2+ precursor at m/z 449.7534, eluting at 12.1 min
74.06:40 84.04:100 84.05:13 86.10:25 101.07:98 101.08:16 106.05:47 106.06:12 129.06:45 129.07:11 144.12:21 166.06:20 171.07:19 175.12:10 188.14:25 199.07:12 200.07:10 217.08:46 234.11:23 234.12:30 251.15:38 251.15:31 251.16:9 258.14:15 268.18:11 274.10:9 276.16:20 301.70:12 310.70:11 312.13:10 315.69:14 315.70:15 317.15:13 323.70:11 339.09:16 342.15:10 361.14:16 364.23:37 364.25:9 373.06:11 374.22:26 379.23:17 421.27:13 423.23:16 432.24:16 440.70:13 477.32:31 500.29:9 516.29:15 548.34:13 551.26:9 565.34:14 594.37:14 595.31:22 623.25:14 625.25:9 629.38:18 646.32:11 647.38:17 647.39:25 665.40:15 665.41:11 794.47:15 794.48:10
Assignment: IHLISTQS
Reliability: 98%
Molecular formula: C39H67N11O13
Theoretical neutral mass: 897.4920 Da
Error: +0.3 ppm
Intensity explained: 41%
Bonds covered: 5 of 7
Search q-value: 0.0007
Protein: Fibrinogen gamma chain (FGG, P02679)
Residues: 259-266
Neutral mass: 897.492 Da
Residues the ladder does not order: I1-H2, S5-T6
Peak annotations: imm. Q-NH3 = 84.04; imm. Q = 101.07; y(1) = 106.05; y(2)-NH3 = 217.08; imm. T = 74.06; b(2) = 251.15; b(3) = 364.23; b(4) = 477.32; b(6)-H2O = 647.39; imm. L/I = 86.10; y(2) = 234.11; b(6) = 665.40; y(3)-H2O = 317.15

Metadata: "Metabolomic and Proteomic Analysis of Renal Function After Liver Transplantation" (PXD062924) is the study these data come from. Material from Homo sapiens was analysed. Serum from liver transplant recipients with normal or impaired kidney function after transplantation, plus one patient whose kidney function recovered, was profiled by untargeted metabolomics and proteomics at 2 and 5 weeks post-transplant. The runs deposited here are repeated iterative MS/MS acquisitions of a pooled, albumin and immunoglobulin depleted serum digest used for peptide identification. Recorded for this sample: run type: pooled QC; method: iterative MS/MS, 4 µl injection, HSA/immunoglobulin depleted. The proteins underwent trypsin digestion. Method used for fragmentation: CID.